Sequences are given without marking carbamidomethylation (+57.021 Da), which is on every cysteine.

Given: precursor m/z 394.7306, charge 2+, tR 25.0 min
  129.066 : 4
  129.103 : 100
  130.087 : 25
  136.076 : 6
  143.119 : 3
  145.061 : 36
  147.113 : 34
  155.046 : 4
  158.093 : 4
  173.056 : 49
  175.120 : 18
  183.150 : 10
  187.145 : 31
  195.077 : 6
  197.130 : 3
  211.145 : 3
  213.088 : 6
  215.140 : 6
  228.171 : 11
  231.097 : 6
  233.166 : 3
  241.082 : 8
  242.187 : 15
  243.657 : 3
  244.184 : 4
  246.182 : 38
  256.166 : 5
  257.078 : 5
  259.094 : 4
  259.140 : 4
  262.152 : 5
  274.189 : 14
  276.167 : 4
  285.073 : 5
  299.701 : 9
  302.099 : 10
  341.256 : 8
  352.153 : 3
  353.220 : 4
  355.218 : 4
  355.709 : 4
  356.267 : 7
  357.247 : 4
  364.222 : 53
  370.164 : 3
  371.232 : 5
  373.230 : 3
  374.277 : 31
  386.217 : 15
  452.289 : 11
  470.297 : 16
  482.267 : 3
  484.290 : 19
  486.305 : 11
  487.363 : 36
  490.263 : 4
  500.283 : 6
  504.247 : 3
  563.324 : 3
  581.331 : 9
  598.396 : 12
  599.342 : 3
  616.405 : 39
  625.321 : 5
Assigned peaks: {"y1-H2O": 129.103, "y1-NH3": 130.087, "a2": 145.061, "y1": 147.113, "b2-H2O": 155.046, "b2": 173.056, "y2-H2O": 228.171, "int(LK)": 242.187, "y4^2": 244.184, "y2": 246.182, "b3-NH3": 285.073, "b3": 302.099, "int(LKV)": 341.256, "y3-H2O": 356.267, "y3-NH3": 357.247, "int(Q(deam)LK)": 371.232, "y3": 374.277, "prec-NH3^2": 386.217, "int(Q(deam)LKV)": 470.297, "y4": 487.363, "y5": 616.405, "b6-NH3": 625.321}
Best hit: DGQ(deam)LKVK, 0.40; alternatively DGQ(deam)KLVK, 0.35
Measured neutral mass: 787.447 Da

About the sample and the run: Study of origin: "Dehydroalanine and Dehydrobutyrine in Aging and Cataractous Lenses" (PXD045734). The origin of the sample is Homo sapiens. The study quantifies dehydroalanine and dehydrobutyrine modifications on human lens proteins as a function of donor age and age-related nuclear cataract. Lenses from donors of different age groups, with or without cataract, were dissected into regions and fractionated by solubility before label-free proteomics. Conditions of this sample: material: lens fiber cells; extract: urea-insoluble fraction; lens region: inner nucleus. The peptides come from proteins digested with trypsin. Fragmentation was carried out by HCD, with Q Exactive as the instrument.